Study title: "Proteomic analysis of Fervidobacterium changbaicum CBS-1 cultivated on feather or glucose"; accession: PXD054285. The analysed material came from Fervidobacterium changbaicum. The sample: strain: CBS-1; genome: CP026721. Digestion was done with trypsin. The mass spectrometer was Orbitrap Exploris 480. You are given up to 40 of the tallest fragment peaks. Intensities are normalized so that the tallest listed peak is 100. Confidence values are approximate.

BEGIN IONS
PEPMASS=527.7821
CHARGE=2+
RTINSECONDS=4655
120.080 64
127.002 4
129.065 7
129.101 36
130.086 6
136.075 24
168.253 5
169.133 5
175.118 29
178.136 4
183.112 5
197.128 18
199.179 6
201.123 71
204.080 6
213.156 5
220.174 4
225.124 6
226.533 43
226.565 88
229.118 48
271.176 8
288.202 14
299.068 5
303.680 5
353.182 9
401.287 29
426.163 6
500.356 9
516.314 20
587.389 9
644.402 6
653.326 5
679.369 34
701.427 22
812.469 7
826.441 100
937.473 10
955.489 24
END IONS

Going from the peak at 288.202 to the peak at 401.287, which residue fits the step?
Gap 113.085: leucine or isoleucine (L/I), residue mass 113.084.

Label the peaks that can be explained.
  120.080 Imm-F
  136.075 Imm-Y
  175.118 y1
  201.123 a2
  229.118 b2
  271.176 y2-17
  288.202 y2
  401.287 y3
  426.163 FYD internal
  516.314 y4
  679.369 y5
  826.441 y6
  937.473 y7-18
  955.489 y7

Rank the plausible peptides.
* VEFYDIIR - high

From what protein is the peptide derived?
MBL fold metallo-hydrolase (CBS1_00440, A0ABX5QPI1), residues 168 to 175.

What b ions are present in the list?
b2.